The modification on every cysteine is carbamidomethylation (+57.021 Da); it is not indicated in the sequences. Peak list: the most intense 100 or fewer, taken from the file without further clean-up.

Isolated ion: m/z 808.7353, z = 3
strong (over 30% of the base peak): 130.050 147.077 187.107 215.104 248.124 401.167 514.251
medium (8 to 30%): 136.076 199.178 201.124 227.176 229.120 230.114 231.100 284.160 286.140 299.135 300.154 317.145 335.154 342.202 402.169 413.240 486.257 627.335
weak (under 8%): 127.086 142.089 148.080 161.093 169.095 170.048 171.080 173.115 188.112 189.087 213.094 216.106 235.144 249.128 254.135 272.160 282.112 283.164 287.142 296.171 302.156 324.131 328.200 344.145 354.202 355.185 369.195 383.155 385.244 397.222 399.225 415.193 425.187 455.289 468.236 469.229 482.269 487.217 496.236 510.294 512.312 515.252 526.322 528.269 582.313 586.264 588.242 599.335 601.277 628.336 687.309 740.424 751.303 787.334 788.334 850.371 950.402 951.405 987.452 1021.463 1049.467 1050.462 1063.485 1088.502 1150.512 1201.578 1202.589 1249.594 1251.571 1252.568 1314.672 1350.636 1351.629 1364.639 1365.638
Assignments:
| m/z | ion |
|---|---|
| 147.077 | y1 |
| 248.124 | y2 |
| 335.154 | y3 |
| 1021.463 | y9 |
| 215.104 | b2 |
| 286.140 | b3 |
| 401.167 | b4 |
| 514.251 | b5 |
| 627.335 | b6 |
| 740.424 | b7 |
| 130.050 | y1-NH3 |
| 230.114 | y2-H2O |
| 231.100 | y2-NH3 |
| 317.145 | y3-H2O |
| 383.155 | b4-H2O |
| 496.236 | b5-H2O |
| 187.107 | a2 |
| 486.257 | a5 |
| 161.093 | int. TS-CO |
| 189.087 | int. TS |
| 201.124 | int. SI |
| 227.176 | int. II |
| 229.120 | int. DI |
| 272.160 | int. SIA |
| 300.154 | int. ADI |
| 324.131 | int. HGE |
| 342.202 | int. DII |
| 399.225 | int. VADI |
| 413.240 | int. ADII |
| 455.289 | int. DIIL |
| 136.076 | immonium Y |
| 148.080 | y1 iso1 |
| 188.112 | a2 iso1 |
| 216.106 | b2 iso1 |
| 249.128 | y2 iso1 |
| 287.142 | b3 iso1 |
| 402.169 | b4 iso1 |
| 515.252 | b5 iso1 |
| 628.336 | b6 iso1 |
Peptide candidates:
1. DVADIILTSIAQYTHGEYVSTQ - high, 99%
Mods: none | Molecular formula: C107H166N26O38 | Precursor mass error: -0.6 ppm | Intensity explained: 70% | Backbone bonds with an ion: 10 of 21 | Source protein: Ecp2 effector protein-like domain-containing protein (CKM354_001213000, A0A9P3CZG7) | Peptide ends: one end was not made by the enzyme

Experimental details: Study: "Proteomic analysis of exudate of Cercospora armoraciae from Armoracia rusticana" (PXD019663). The origin of the sample is Cercospora armoraciae. Recorded for this sample: material: hyphal exudate droplets; medium: potato dextrose agar; time: 20 days growth. Enzyme: trypsin. Recorded on Orbitrap Fusion Lumos.